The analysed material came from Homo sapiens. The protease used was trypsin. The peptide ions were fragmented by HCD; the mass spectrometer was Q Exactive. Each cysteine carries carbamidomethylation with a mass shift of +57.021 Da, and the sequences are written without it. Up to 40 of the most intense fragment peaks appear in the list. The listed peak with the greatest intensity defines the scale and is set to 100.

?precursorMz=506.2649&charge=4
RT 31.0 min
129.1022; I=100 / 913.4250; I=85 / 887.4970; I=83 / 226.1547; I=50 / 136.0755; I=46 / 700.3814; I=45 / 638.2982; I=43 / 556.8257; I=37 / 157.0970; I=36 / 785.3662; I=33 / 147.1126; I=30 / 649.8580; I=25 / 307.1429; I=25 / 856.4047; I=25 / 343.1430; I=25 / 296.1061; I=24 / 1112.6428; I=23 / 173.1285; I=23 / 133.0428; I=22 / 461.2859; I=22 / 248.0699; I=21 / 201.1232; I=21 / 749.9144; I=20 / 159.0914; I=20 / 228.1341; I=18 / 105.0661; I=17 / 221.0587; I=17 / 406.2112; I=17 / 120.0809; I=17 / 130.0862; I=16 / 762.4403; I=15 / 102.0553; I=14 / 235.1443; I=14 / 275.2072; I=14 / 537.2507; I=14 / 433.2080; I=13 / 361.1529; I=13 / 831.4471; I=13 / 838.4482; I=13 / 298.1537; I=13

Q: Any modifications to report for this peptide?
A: No, nothing to report.

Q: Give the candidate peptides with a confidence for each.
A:
- LSCYVTGEPKPETVWKK [0.99]

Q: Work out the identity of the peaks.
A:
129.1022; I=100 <y1-H2O> / 913.4250; I=85 <?> / 887.4970; I=83 <y7> / 226.1547; I=50 <int(PK)> / 136.0755; I=46 <imm(Y)> / 700.3814; I=45 <y12^2> / 638.2982; I=43 <?> / 556.8257; I=37 <y9^2> / 157.0970; I=36 <?> / 785.3662; I=33 <?> / 147.1126; I=30 <y1> / 649.8580; I=25 <y11^2> / 307.1429; I=25 <?> / 856.4047; I=25 <?> / 343.1430; I=25 <b3-H2O> / 296.1061; I=24 <?> / 1112.6428; I=23 <y9> / 173.1285; I=23 <a2> / 133.0428; I=22 <imm(C(cam))> / 461.2859; I=22 <y3> / 248.0699; I=21 <int(SC)> / 201.1232; I=21 <b2> / 749.9144; I=20 <y13^2> / 159.0914; I=20 <imm(W)> / 228.1341; I=18 <?> / 105.0661; I=17 <?> / 221.0587; I=17 <?> / 406.2112; I=17 <?> / 120.0809; I=17 <?> / 130.0862; I=16 <y1-NH3> / 762.4403; I=15 <?> / 102.0553; I=14 <imm(E)> / 235.1443; I=14 <?> / 275.2072; I=14 <y2> / 537.2507; I=14 <?> / 433.2080; I=13 <?> / 361.1529; I=13 <b3> / 831.4471; I=13 <y14^2> / 838.4482; I=13 <?> / 298.1537; I=13 <?>